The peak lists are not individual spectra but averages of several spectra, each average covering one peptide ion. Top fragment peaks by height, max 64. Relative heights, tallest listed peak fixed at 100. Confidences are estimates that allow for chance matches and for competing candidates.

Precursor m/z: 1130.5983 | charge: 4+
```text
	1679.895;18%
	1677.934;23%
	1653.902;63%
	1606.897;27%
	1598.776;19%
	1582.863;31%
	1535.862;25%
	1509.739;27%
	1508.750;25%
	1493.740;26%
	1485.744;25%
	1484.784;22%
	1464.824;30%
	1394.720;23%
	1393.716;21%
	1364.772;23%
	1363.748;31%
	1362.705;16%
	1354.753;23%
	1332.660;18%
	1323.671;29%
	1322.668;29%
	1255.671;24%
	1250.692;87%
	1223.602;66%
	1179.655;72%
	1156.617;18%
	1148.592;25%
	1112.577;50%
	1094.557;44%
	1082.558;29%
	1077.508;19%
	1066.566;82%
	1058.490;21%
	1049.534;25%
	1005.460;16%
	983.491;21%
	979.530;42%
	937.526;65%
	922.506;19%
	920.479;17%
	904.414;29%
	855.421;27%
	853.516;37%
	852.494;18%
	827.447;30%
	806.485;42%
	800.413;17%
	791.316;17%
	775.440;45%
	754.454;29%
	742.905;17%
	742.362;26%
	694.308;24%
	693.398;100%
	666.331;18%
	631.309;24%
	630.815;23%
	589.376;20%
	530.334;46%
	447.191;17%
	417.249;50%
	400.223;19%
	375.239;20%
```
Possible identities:
- GLKDLNIVGMDVVEVAPAYDQSEITALAAATLALEMLYIQAAK (0.90)
Modifications: none | Calculated monoisotopic mass: 4518.3641 Da | Explained intensity: 48% | Species: Escherichia coli
Fragment matches: {"400.223": "y4-NH3", "417.249": "y4", "447.191": "internal-PAYD", "530.334": "y5", "693.398": "y6", "754.454": "b7", "806.485": "y7", "827.447": "b16++", "853.516": "b8", "937.526": "y8", "1049.534": "y9-NH3", "1066.566": "y9", "1156.617": "b11", "1179.655": "y10", "1250.692": "y11", "1255.671": "b12", "1354.753": "b13", "1464.824": "y13", "1535.862": "y14", "1582.863": "b15", "1606.897": "y15", "1653.902": "b16", "1677.934": "y16"}

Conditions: Sampled organism(s): Escherichia coli. Precursor fragmentation: HCD.